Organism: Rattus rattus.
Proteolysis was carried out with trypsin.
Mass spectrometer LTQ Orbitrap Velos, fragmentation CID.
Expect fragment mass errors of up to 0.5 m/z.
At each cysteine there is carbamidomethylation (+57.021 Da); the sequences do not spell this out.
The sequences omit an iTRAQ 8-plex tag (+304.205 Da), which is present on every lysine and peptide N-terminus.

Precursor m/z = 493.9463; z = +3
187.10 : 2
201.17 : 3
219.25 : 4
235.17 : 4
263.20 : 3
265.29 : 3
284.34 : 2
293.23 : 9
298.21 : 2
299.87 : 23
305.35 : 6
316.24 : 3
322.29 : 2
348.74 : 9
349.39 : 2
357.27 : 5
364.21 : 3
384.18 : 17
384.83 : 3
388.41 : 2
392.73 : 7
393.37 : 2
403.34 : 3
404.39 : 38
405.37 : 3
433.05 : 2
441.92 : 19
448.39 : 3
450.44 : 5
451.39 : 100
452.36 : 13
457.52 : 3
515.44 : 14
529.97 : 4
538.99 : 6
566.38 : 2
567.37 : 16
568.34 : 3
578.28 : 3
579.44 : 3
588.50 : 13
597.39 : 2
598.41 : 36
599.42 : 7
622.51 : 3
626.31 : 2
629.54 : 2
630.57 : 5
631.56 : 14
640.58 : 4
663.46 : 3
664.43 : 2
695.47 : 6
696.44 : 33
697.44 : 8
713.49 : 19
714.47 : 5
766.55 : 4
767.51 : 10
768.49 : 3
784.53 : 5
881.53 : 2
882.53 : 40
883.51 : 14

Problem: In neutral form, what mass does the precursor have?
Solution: The calculation (m/z − 1.00728) × 3 returns 1478.817 Da.

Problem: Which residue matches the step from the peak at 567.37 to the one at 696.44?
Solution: They sit 129.07 apart, and that matches glutamate (E) (residue mass 129.04).

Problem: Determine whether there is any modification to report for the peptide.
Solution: Negative.

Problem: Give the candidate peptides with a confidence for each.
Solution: VYEADFK 0.99

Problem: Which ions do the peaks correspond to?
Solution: y2^2+ 299.87; y3^2+ 357.27; b1 404.39; b1 isotope 405.37; b5^2+ 441.92; y1 451.39; y1 isotope 452.36; b6^2+ 515.44; y6^2+ 538.99; b2 567.37; b2 isotope 568.34; y2 598.41; y2 isotope 599.42; y3-18 695.47; b3 696.44; b3 isotope 697.44; y3 713.49; y3 isotope 714.47; y4-18 766.55; b4 767.51; b4 isotope 768.49; y4 784.53; b5 882.53; b5 isotope 883.51

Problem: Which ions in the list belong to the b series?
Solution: b1, b2, b3, b4, b5 and b6.